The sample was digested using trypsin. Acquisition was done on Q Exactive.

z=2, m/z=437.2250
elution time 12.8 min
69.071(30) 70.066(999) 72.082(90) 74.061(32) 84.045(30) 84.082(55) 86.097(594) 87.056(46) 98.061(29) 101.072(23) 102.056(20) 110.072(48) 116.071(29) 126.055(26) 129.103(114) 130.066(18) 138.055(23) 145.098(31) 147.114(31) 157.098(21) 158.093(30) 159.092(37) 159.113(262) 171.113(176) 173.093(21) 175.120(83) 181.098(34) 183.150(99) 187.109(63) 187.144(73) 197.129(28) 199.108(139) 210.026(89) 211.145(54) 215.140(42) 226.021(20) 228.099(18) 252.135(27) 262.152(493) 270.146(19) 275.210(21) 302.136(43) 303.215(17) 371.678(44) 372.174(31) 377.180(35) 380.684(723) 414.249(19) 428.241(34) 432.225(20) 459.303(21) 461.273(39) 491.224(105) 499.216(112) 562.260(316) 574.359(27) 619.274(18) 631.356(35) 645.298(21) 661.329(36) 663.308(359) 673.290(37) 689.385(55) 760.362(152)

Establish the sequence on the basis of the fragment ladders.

The precursor m/z of 437.2250 at charge 2+ translates to a neutral mass of 872.435 Da.

y series, C-terminal end first, starting from the mass of water plus a proton (19.018):
y1 175.120: +156.102 = R
y2 262.152: +87.032 = S
y3 377.180: +115.028 = D
y4 491.224: +114.044 = N
y5 562.260: +71.036 = A
y6 663.308: +101.048 = T
y7 760.362: +97.054 = P
Interval from the last y ion to the full peptide (MH+): 113.08 = L/I

The spectrum is assigned to IPTANDSR, calculated mass 872.435 Da. The masses do not tell L from I, so that choice is not read from the ladders.

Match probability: 0.99
What each peak is: 175.120 y1, 262.152 y2, 377.180 y3, 491.224 y4, 562.260 y5, 663.308 y6, 760.362 y7, 380.684 y7^2, 211.145 b2, 158.093 y1-NH3, 645.298 y6-H2O, 371.678 y7-H2O^2, 372.174 y7-NH3^2, 183.150 a2, 145.098 internal TA-CO, 171.113 internal PT-CO, 173.093 internal TA, 181.098 internal PT-H2O, 199.108 internal PT, 252.135 internal PTA-H2O, 270.146 internal PTA, 499.216 internal PTAND, 70.066 Imm-P, 74.061 Imm-T, 86.097 Imm-L/I, 87.056 Imm-N